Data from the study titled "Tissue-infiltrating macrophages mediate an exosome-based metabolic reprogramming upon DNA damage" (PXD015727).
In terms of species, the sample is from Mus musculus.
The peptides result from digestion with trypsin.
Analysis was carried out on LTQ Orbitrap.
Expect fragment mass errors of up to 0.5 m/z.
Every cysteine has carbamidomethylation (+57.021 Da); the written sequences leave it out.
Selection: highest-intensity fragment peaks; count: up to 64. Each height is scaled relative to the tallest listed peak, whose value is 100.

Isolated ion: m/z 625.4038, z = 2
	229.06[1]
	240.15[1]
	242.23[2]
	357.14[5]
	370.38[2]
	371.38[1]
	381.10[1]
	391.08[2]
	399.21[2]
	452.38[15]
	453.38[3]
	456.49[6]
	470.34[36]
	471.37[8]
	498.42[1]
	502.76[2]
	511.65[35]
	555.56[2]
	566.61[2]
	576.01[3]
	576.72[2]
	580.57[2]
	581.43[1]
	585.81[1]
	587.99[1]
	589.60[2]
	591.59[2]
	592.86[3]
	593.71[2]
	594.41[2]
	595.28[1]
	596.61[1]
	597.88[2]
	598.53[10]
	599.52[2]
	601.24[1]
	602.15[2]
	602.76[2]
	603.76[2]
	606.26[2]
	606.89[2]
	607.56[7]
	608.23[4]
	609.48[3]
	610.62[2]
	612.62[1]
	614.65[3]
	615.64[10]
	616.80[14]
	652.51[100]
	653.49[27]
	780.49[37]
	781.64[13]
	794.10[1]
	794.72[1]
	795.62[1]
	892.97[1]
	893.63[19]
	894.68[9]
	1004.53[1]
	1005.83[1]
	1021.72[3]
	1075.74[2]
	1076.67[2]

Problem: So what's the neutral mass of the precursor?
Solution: 1248.793 Da [(m/z − 1.00728) × 2].

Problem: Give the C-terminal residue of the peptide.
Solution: Arginine (R)

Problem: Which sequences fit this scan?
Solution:
#1 VEKLKPVPIAR (99%)

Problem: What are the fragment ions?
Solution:
357.14  b3
452.38  b4-H2O
456.49  y4
470.34  b4
471.37  b4 isotope
511.65  y9++
576.01  y10++
598.53  b5
599.52  b5 isotope
652.51  y6
653.49  y6 isotope
780.49  y7
781.64  y7 isotope
893.63  y8
894.68  y8 isotope
1021.72  y9

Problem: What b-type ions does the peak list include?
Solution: b3, b4 and b5.

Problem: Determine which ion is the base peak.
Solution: What appears at m/z 652.51 is y6, namely the last 6 residues (PVPIAR), charge 1+.

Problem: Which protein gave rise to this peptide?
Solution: Macrophage-capping protein (Capg, P24452), residues 26 to 36.

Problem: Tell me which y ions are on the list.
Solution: y4, y6, y7, y8, y9 and y10.